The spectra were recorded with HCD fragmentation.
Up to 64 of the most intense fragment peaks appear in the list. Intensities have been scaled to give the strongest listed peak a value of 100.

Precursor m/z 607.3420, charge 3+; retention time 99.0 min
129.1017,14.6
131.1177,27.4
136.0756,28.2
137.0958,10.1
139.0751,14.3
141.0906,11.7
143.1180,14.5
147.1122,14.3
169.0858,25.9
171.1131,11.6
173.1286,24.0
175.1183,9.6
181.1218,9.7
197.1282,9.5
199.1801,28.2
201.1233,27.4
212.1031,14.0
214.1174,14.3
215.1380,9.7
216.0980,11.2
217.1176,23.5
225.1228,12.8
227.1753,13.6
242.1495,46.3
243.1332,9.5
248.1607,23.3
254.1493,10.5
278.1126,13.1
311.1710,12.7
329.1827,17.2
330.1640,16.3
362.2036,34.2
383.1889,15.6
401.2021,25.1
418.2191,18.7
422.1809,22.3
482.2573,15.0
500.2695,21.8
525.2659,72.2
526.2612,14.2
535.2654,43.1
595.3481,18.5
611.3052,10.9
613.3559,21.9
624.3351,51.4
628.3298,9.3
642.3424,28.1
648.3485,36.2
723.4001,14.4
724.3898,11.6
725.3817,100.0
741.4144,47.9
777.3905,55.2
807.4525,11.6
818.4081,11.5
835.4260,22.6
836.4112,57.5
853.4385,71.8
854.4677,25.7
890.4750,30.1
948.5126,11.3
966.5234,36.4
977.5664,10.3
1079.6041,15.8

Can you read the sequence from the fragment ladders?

In neutral form, the 3+ precursor at m/z 607.3420 has a mass of 1819.004 Da.

y series | from C-terminus | start H2O + H+ (19.018):
y1 147.1122: +128.0944 = K
y2 248.1607: +101.0485 = T
y3 362.2036: +114.0429 = N
y4 525.2659: +163.0623 = Y
y5 624.3351: +99.0692 = V
y6 725.3817: +101.0466 = T
y7 853.4385: +128.0568 = Q
y8 966.5234: +113.0849 = L/I
y9 1079.6041: +113.0807 = L/I
Whole peptide (MH+) minus the last y ion: 740.41 = a gap of unknown composition

Reading the b ions from the N-terminus, with a proton (1.007) as the start:
b2 242.1495: +241.1422 = a gap, perhaps L/I + Q
b3 329.1827: +87.0332 = S
b? 642.3424: +313.1597 = a gap of unknown composition
b? 741.4144: +99.0720 = V

These steps get as far as [241.1422 Da]S[313.1597 Da]VLLQTVYNTK, leaving the gaps open. Leu and Ile weigh the same, so both are written L.

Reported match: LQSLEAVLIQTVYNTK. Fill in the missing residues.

LQ weighs 241.143, for the gap of 241.1422.
LEA weighs 313.164, for the gap of 313.1597.
The whole peptide comes to 1819.009 Da, against 1819.004 measured.

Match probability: 0.99
What each peak is: y1-H2O+ (129.1017); immonium Y (136.0756); int AV-CO (143.1180); y1+ (147.1122); int AV (171.1131); int SL-CO (173.1286); int LI-CO (199.1801); int SL (201.1233); int LE-CO (215.1380); int QS (216.0980); b2-NH3+ (225.1228); int LI (227.1753); b2+ (242.1495); int LE (243.1332); y2+ (248.1607); int YN (278.1126); b3-H2O+ (311.1710); b3+ (329.1827); int SLE (330.1640); y3+ (362.2036); int SLEA (401.2021); y7-H2O++ (418.2191); y4+ (525.2659); y5+ (624.3351); b6+ (642.3424); b7-H2O+ (723.4001); b7-NH3+ (724.3898); y6+ (725.3817); b7+ (741.4144); y7-H2O+ (835.4260); y7-NH3+ (836.4112); y7+ (853.4385); y8-H2O+ (948.5126); y8+ (966.5234); y9+ (1079.6041)